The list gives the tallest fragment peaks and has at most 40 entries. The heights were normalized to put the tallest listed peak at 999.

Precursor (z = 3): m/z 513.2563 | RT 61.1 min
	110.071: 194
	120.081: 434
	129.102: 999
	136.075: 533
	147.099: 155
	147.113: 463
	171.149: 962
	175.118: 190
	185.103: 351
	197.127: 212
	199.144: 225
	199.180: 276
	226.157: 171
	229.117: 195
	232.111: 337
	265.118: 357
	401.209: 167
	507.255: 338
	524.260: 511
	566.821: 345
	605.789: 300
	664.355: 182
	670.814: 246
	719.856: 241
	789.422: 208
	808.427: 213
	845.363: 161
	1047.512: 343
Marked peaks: y1-H2O at 129.102; immonium Y at 136.075; y1 at 147.113; a2 at 171.149; b2 at 199.144; int PK at 226.157; int VE at 229.117; y4++ at 232.111; precursor-H2O+++ at 507.255; y9++ at 524.260; y10++ at 605.789; y9 at 1047.512
Rank 1: VVEYPKDMLDSNK [high]
Mods: none
Mass error: -1.5 ppm
Explained intensity: 58%
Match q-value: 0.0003
Species: Bacillus atrophaeus
Precursor neutral mass: 1536.747 Da
Residues the ladder does not order: P5-L9, D10-N12

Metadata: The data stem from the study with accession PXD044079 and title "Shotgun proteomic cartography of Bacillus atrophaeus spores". The sample was obtained from Bacillus atrophaeus ATCC 9372. Digestion: trypsin. The data come from Q Exactive HF.